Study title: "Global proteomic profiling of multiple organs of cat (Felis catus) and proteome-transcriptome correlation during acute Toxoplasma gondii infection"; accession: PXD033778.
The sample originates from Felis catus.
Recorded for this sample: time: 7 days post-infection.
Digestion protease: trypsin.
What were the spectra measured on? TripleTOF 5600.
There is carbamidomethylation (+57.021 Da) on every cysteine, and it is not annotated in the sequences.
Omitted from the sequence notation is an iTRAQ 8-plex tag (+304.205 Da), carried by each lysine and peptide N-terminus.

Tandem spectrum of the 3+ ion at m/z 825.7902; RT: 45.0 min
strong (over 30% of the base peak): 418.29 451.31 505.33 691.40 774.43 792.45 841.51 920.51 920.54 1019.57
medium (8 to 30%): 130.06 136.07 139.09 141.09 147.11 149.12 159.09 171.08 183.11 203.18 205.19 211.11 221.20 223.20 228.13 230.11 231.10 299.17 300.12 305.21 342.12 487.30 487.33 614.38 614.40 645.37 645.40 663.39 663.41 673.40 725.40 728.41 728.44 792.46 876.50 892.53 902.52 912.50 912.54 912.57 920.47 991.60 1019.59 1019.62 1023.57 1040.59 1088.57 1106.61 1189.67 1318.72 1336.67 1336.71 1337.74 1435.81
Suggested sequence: LSWTQVSTEVQALNYK (confidence 99%)
PTMs: only the fixed ones | Elemental formula: C98[13C]14H179N27[15N]2O33 | Mass error: -5.8 ppm | Matched intensity: 51% | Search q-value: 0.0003 | Source protein: Titin (TTN, A0ABI8A553)
Fragment matches: 451.31: y1; 614.38: y2; 728.41: y3; 841.51: y4; 912.54: y5; 1040.59: y6; 418.29: b1; 505.33: b2; 691.40: b3; 792.46: b4; 920.51: b5; 1019.59: b6; 1106.61: b7; 1336.71: b9; 299.17: y2-NH3++; 1023.57: y6-NH3; 487.33: b2-H2O; 673.40: b3-H2O; 774.43: b4-H2O; 902.52: b5-H2O; 1189.67: b8-H2O; 663.41: a3; 228.13: internal-QV; 230.11: internal-TQ; 231.10: internal-TE; 136.07: Imm-Y; 159.09: Imm-W